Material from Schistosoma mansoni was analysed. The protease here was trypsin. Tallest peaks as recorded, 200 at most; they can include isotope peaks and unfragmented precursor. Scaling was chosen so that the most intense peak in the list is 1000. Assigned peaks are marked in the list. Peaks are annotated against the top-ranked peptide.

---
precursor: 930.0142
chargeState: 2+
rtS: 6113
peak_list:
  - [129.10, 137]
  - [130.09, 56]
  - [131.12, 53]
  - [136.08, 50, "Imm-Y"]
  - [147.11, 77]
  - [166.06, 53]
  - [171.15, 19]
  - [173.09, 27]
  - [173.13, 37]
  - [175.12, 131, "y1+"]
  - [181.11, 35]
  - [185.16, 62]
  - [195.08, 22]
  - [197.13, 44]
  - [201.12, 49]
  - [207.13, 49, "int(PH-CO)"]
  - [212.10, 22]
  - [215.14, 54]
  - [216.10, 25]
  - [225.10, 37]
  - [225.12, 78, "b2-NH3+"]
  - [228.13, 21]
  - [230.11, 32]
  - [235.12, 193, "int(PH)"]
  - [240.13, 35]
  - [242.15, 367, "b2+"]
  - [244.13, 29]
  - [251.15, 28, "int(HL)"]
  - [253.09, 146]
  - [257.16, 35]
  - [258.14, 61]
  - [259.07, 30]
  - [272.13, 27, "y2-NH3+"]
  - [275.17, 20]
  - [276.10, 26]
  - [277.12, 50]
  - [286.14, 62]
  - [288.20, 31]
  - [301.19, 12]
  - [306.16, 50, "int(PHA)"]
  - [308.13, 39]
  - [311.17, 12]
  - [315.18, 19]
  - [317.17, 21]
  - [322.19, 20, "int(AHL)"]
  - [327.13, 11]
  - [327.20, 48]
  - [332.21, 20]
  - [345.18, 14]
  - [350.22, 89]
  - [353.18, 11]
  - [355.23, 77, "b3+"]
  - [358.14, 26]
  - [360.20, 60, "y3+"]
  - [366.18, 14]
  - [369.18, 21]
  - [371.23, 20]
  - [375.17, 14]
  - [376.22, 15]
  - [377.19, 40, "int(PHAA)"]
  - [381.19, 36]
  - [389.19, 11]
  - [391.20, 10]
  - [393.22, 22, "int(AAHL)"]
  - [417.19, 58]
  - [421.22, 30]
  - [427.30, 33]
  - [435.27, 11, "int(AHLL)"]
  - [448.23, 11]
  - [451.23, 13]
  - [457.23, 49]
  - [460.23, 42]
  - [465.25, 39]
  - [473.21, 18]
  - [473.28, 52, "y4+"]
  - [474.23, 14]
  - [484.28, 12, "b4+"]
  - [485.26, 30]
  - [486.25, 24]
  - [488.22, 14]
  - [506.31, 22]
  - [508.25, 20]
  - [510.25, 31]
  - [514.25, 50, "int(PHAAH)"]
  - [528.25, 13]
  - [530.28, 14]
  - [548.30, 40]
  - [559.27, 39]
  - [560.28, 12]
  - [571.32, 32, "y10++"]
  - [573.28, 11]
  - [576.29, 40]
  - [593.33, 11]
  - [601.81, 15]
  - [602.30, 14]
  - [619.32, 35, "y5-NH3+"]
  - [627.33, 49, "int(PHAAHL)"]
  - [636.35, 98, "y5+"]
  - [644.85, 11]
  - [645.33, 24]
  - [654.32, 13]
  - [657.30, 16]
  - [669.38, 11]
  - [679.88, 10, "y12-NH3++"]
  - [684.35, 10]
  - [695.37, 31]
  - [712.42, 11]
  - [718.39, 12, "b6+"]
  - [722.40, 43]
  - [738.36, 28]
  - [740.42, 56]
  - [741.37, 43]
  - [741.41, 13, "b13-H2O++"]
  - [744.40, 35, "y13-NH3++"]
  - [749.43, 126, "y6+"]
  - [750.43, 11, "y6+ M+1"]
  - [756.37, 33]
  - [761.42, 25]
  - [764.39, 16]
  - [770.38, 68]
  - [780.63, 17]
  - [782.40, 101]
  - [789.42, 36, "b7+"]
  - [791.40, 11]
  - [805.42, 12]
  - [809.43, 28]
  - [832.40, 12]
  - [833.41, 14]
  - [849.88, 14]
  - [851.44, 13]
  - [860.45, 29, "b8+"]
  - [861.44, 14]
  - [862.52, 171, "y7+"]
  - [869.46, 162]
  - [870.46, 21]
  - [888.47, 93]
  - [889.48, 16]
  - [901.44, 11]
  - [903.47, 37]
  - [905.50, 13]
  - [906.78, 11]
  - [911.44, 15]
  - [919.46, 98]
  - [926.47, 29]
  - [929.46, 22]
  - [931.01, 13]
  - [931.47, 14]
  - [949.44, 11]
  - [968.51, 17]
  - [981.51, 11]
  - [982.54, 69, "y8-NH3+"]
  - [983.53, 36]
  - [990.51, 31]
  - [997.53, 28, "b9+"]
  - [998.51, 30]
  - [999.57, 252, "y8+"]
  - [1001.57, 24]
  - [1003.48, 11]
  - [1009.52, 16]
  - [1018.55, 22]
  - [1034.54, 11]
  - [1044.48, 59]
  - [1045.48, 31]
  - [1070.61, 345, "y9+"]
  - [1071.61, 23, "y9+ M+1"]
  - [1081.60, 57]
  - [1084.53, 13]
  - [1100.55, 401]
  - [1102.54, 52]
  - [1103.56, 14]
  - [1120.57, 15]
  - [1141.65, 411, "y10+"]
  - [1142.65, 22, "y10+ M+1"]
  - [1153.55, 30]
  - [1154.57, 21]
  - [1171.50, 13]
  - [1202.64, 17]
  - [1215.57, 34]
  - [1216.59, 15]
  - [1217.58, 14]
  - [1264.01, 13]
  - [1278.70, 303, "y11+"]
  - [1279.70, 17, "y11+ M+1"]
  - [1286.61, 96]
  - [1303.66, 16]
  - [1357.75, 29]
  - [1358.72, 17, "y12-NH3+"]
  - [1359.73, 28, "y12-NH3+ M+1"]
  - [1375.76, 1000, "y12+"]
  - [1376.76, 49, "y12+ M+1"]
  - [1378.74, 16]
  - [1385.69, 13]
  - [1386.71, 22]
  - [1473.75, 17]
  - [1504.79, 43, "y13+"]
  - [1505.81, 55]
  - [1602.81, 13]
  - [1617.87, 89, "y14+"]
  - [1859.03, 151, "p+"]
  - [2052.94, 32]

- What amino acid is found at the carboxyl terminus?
  Arginine (R)

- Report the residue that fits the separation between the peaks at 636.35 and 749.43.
  The observed gap, 113.08, agrees with the residue mass of leucine or isoleucine (L/I), 113.08.

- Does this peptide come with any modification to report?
  Nope.

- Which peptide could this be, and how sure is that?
  LQLEPHAAHLLYIANR (near certain)

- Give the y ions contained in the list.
  y1, y3, y4, y5, y6, y7, y8, y9, y10, y11, y12, y13 and y14.

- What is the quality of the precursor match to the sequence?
  -4.0 ppm, based on a calculated m/z of 930.0180.